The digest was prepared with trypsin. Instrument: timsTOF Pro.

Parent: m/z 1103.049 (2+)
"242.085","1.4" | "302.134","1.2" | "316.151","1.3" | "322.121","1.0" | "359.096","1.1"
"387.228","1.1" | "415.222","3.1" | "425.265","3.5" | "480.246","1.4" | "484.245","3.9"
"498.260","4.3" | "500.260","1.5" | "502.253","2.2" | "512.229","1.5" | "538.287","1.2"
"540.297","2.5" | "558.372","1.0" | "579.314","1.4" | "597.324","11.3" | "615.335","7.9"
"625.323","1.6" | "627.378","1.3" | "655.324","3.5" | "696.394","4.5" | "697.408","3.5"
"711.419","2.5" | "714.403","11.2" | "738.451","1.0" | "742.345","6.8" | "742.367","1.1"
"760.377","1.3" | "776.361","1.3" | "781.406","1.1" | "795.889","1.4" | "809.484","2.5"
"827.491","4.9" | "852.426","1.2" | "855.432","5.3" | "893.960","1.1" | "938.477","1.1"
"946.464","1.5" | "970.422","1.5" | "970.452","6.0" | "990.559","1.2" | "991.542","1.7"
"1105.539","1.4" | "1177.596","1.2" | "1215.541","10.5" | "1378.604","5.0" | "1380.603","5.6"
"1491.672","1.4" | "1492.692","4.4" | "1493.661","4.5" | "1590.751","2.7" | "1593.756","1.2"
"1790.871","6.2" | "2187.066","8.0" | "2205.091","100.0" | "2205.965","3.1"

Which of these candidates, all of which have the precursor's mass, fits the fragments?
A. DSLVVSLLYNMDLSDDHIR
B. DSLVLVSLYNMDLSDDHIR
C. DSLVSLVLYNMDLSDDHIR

Select C (DSLVSLVLYNMDLSDDHIR).

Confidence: secure, 99%
Fragment ions: 316.15: b3, 415.22: b4, 425.27: y3, 484.25: b5-H2O, 502.25: b5, 540.30: y4, 597.32: b6-H2O, 615.34: b6, 655.32: y5, 696.39: b7-H2O, 714.40: b7, 742.35: y6, 795.89: y13^2, 809.48: b8-H2O, 827.49: b8, 852.43: y14^2, 855.43: y7, 970.45: y8, 990.56: b9, 1215.54: y10, 1378.60: y11, 1491.67: y12, 1590.75: y13, 1790.87: y15, 2205.09: prec